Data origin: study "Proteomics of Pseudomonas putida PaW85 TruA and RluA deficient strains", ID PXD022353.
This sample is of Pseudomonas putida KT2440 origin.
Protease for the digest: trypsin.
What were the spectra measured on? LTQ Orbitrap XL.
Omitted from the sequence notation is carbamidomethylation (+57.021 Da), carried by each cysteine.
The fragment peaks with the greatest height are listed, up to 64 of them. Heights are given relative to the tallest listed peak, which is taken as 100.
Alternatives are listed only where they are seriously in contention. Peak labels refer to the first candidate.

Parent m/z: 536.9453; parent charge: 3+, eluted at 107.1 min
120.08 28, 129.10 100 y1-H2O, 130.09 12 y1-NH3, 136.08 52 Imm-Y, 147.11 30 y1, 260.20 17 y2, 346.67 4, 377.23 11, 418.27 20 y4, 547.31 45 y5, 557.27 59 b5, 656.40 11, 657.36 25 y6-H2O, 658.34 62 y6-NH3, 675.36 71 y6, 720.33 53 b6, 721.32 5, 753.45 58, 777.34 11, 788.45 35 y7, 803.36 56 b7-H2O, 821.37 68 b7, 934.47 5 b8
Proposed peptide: DARVDYTLQEGTLK
How sure: 0.75
Runners-up: DARVDYTIQEGTLK (0.25)
I/L variants: identical fragment masses.
Precursor neutral mass: 1607.814 Da